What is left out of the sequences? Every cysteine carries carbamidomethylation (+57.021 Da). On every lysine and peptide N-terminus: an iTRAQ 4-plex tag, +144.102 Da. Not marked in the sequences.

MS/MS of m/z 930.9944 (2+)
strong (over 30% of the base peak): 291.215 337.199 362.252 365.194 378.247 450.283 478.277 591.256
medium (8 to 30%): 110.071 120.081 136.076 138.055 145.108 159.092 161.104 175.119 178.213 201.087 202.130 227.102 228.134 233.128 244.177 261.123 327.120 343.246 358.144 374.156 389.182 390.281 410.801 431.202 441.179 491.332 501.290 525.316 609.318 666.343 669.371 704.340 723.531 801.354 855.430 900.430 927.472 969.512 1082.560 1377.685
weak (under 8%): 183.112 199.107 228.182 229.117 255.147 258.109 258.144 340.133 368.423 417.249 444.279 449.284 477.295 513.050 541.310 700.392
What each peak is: 291.215: y1 +K | 362.252: y2 +A | 525.316: y3 +Y | 669.371: y5 +GS | 855.430: y7 +GE | 1082.560: y9 +NL | 202.130: b1 +G | 365.194: b2 +Y | 478.277: b3 +I | 609.318: b4 +M | 666.343: b5 +G | 337.199: a2 | 450.283: a3 | 228.134: int(IN) | 136.076: Y immonium | 145.108: whole tag
Match: GYIMGINLGEGSYAK
Estimated confidence: confident, 99%
Elemental formula: C78[13C]6H133N19[15N]2O24S | Error: +2.5 ppm | Bond coverage: 11 of 14 | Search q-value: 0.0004 | Source protein: Testis-specific serine/threonine-protein kinase 1 (Tssk1b, Q61241) | Stretches of unproven order: N7-L8, G9-E10, G11-S12

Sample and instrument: Sample from Mus musculus. Sample details: material: sperm; itraq mix: Cmtm4 knockout and wild type. Cleavage enzyme: trypsin. Recorded on Q Exactive.